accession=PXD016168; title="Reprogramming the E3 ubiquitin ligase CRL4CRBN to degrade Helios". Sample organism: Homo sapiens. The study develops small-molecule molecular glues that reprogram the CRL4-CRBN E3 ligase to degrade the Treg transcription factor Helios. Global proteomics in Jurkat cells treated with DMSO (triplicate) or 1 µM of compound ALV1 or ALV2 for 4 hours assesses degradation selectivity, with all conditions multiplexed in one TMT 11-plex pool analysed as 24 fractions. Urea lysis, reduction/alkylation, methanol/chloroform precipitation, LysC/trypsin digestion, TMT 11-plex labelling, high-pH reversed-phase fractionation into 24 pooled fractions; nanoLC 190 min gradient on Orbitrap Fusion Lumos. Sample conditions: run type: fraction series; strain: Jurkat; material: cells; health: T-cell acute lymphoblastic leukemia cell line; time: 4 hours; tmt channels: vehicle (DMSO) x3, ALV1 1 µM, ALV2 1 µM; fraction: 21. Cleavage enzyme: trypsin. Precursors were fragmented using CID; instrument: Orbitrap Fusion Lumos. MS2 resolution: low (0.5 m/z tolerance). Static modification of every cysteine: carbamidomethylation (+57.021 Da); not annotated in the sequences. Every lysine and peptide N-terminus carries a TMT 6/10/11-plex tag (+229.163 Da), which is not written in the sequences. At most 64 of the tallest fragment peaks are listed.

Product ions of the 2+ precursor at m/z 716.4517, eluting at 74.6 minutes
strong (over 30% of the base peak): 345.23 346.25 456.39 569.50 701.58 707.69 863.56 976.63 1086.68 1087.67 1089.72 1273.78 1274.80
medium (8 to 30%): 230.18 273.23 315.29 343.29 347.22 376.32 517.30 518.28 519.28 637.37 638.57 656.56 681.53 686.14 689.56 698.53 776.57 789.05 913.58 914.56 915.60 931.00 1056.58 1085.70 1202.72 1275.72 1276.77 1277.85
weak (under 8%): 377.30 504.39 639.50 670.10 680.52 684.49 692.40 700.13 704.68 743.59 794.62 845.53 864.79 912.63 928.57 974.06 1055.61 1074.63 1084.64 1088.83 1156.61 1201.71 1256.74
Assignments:
  376.32 y1
  504.39 y2
  689.56 y4
  345.23 y4++
  776.57 y5
  863.56 y6
  976.63 y7
  1089.72 y8
  343.29 b1
  456.39 b2
  569.50 b3
  656.56 b4
  743.59 b5
  928.57 b7
  1056.58 b8
  845.53 y6-H2O
  315.29 a1
  707.69 p-H2O++
First choice: ILISSGQQK
Probability: 0.99
Runners-up: -
Modifications: only the fixed ones | Formula: C58[13C]8H116N14[15N]2O18 | Calculated monoisotopic mass: 1430.8863 Da | Precursor mass error: +1.8 ppm | Cleavages seen: 7 of 8 | Protein: A-kinase anchor protein 11 (AKAP11, Q9UKA4) | Residues whose order the peaks leave open: G6-Q7